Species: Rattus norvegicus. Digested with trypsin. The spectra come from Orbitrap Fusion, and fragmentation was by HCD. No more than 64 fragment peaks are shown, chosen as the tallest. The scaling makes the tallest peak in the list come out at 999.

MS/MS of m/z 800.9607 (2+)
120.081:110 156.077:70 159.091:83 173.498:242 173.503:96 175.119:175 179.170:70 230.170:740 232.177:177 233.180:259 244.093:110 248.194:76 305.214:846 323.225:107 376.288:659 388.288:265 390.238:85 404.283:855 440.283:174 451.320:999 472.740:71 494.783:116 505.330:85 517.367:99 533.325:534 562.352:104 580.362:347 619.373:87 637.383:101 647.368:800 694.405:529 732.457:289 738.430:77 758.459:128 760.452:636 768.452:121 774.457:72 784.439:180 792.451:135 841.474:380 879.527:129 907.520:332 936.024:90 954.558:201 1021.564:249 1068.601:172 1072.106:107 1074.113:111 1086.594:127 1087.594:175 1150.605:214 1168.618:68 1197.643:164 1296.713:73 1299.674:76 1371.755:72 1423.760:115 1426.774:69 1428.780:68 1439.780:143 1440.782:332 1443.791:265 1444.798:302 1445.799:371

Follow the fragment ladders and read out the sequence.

The neutral mass is 1599.907 Da for the 2+ precursor at m/z 800.9607.

Stepping through the y ions from the C-terminus, beginning from water plus a proton (19.018):
y1 451.320: +432.302 = K(+304.21)
y2 580.362: +129.042 = E
y3 694.405: +114.043 = N
y4 841.474: +147.069 = F
y5 954.558: +113.084 = L/I
y6 1068.601: +114.043 = N
y7 1197.643: +129.042 = E
From the final y ion to the full peptide (MH+): 403.27 = V with the terminal +304.21

b series, read from the N-terminus, starting from a proton (1.007):
b1 404.283: +403.276 = V with the terminal +304.21
b2 533.325: +129.042 = E
b3 647.368: +114.043 = N
b4 760.452: +113.084 = L/I
b5 907.520: +147.068 = F
b6 1021.564: +114.044 = N
b7 1150.605: +129.041 = E
Step from the final b ion to the whole peptide (MH+ - H2O): 432.30 = K(+304.21)

The peptide (+304.21)-VENLFNEK(+304.21) is the match, with a theoretical mass of 1599.912 Da. The steps do not tell L from I, so the letters chosen there are not shown by the ladders.

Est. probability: 99%
Fragment ions: 451.32 (y(1)), 580.36 (y(2)), 694.41 (y(3)), 841.47 (y(4)), 954.56 (y(5)), 1068.60 (y(6)), 1197.64 (y(7)), 404.28 (b(1)), 533.33 (b(2)), 647.37 (b(3)), 760.45 (b(4)), 907.52 (b(5)), 1021.56 (b(6)), 1150.61 (b(7)), 562.35 (y(2)-H2O), 376.29 (a(1)), 505.33 (a(2)), 619.37 (a(3)), 732.46 (a(4)), 879.53 (a(5)), 792.45 (p-NH3++), 244.09 (internal EN), 120.08 (imm. F), 305.21 (cleaved tag)